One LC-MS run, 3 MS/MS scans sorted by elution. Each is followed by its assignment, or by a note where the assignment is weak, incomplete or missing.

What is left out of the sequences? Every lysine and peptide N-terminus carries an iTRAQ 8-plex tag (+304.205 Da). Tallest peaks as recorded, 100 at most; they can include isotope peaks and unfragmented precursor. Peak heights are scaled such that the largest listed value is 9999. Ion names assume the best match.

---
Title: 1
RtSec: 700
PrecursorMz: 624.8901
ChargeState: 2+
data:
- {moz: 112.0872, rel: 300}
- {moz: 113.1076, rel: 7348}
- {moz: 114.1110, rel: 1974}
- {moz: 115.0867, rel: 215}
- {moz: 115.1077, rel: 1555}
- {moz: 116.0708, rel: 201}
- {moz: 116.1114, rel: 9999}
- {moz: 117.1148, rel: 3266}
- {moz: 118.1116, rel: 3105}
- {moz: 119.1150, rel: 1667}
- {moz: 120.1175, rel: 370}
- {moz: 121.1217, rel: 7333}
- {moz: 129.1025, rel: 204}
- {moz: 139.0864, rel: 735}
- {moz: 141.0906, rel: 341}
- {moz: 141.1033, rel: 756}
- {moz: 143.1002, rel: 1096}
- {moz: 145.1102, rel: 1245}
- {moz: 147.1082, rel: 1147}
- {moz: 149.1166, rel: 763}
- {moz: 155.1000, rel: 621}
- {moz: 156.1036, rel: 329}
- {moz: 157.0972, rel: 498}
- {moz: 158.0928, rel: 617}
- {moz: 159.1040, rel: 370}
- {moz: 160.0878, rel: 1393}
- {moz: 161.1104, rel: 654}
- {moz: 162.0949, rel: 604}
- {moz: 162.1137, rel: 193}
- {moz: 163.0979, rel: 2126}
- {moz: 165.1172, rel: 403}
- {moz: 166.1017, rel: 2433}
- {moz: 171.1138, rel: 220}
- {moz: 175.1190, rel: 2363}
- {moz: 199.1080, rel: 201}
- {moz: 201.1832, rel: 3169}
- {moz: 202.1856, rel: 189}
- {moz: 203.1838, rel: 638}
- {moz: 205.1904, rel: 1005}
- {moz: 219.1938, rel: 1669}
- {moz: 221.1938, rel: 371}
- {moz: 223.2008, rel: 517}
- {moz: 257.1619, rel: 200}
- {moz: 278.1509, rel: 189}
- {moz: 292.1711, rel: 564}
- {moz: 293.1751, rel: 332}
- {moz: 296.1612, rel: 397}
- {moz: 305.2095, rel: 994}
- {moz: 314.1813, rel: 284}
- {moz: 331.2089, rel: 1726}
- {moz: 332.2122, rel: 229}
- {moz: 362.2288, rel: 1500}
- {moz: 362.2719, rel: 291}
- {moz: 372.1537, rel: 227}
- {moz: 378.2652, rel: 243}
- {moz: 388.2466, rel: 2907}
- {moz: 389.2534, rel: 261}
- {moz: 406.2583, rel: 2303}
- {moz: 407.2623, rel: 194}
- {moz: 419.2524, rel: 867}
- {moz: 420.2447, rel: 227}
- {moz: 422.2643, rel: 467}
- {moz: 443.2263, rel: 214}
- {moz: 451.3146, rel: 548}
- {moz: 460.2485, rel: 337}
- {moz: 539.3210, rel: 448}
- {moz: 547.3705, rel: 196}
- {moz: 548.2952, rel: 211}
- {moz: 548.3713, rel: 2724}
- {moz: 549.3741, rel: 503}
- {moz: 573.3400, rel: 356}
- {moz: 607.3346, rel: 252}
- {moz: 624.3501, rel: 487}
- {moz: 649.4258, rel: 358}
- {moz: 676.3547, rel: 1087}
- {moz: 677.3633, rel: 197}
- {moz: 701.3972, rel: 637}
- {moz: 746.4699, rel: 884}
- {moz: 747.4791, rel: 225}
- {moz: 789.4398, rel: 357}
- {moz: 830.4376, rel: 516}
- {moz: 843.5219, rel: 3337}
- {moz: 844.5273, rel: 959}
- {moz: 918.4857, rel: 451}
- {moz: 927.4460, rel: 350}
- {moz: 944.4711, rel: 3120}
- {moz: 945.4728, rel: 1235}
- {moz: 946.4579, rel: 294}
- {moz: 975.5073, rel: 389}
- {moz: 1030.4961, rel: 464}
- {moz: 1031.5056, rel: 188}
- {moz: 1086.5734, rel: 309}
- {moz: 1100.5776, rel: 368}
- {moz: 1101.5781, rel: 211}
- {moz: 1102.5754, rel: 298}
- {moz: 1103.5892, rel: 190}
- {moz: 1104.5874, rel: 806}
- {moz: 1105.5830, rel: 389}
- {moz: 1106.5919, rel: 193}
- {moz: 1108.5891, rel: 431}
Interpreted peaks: no assignments
Best match: unassigned

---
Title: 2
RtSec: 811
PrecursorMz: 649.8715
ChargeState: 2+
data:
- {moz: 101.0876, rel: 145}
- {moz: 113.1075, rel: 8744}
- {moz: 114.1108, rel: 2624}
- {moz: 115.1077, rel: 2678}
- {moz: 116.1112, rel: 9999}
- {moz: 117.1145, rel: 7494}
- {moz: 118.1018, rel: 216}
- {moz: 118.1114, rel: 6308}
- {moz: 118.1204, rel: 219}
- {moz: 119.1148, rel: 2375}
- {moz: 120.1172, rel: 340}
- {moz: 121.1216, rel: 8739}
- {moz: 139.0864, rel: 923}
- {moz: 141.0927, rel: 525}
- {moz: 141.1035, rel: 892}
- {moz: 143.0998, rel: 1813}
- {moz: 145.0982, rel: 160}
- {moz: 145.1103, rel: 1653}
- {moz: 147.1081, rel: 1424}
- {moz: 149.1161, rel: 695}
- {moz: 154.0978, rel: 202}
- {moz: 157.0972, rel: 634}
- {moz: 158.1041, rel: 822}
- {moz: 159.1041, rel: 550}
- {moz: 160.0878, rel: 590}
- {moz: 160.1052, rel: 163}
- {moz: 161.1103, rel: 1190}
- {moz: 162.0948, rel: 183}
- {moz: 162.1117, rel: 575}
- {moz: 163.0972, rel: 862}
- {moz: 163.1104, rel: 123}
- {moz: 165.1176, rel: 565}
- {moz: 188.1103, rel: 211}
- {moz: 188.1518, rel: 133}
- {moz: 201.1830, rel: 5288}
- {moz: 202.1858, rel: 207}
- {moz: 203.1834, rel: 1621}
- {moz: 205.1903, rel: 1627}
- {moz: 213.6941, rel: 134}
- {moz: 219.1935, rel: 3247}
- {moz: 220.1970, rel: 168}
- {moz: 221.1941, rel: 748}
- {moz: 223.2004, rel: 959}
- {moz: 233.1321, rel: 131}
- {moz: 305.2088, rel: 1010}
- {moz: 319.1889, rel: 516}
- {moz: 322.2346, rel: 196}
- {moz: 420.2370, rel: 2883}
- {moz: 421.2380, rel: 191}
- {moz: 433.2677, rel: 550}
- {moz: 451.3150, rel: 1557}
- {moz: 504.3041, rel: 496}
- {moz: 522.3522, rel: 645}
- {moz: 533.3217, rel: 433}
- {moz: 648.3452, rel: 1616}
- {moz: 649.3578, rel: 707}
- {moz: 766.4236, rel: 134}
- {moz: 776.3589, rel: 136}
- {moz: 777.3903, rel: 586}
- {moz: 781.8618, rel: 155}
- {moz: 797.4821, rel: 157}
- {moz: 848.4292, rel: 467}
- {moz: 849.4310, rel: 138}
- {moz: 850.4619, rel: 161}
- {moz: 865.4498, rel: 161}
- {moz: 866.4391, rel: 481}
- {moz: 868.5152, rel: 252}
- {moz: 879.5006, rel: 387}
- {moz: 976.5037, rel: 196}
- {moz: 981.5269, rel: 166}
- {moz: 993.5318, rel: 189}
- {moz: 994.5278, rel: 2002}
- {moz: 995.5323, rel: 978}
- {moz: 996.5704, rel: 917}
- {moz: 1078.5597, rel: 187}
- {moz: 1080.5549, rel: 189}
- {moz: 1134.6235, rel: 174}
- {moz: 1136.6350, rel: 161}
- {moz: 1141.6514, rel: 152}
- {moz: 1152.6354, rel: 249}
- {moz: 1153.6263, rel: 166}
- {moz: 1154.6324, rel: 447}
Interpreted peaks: no assignments
Best match: unassigned

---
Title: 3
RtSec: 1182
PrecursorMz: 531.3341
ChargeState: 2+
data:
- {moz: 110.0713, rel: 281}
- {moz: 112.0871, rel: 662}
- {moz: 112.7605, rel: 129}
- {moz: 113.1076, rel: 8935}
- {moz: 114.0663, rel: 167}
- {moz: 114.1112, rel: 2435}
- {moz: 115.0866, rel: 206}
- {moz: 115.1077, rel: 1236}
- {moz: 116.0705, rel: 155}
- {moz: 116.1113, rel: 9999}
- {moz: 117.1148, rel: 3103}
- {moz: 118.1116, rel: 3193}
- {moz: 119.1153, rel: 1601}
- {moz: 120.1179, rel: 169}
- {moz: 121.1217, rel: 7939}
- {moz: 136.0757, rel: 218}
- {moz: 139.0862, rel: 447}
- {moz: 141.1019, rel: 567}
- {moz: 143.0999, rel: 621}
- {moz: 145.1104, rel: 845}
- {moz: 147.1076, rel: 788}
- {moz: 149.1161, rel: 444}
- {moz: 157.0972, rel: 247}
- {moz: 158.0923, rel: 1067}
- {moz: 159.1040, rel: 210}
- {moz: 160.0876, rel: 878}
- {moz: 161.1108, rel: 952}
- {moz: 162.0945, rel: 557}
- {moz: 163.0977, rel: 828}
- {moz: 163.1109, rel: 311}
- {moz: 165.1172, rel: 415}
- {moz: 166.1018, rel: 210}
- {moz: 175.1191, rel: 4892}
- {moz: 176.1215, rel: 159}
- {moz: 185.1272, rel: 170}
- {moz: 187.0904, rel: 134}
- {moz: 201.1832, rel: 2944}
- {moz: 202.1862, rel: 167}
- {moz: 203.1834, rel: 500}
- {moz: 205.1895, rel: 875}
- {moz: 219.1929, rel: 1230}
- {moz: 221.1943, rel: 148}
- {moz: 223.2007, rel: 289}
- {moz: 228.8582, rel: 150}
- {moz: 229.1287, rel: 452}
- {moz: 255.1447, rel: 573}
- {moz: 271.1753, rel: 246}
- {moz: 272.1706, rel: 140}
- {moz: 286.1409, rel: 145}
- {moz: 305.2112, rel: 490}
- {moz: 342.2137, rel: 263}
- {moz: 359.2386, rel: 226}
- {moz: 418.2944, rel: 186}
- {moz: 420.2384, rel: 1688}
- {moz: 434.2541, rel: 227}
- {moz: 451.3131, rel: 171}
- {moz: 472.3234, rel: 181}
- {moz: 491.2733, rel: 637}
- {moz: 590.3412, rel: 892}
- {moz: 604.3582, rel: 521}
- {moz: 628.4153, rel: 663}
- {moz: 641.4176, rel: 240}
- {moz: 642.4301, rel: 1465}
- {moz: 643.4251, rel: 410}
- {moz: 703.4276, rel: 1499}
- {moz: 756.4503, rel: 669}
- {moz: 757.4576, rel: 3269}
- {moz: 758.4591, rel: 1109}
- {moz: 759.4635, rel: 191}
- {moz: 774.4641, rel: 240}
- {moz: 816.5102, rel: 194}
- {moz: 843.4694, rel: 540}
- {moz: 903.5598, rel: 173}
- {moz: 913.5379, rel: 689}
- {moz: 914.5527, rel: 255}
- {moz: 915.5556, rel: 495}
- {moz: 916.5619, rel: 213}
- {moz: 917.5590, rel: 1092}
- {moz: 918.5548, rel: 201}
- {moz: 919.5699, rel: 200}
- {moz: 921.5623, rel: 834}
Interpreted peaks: y1 = 175.1191; y3 = 359.2386; y6 = 628.4153; b1 = 434.2541; b2 = 491.2733; b3 = 604.3582; b4 = 703.4276; b5 = 774.4641; y1-17 = 158.0923; y2-17 = 271.1753; y3-17 = 342.2137; b5-18 = 756.4503; imm. R-17 = 112.0871; tag ion = 305.2112; tag reporter = 113.1076; tag reporter = 114.1112; tag reporter = 115.1077; tag reporter = 116.1113; tag reporter = 117.1148; tag reporter = 118.1116; tag reporter = 119.1153; tag reporter = 120.1179; tag reporter = 121.1217; y1 13C = 176.1215
Best match: EGIVALR, low, 50%; DAVLLAR, very low, 20%

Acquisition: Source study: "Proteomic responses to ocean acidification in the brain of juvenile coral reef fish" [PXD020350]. The sample was obtained from Acanthochromis polyacanthus. Sample conditions: material: whole brain; time: juvenile, 5 weeks old; extract: protein, tryptic peptides, SCX fractionated; mixed channels: control and elevated CO2 (short-term, long-term, inter-generational) for sensitive and tolerant parental phenotypes. Protease used: trypsin. Analysis was carried out on Q Exactive HF.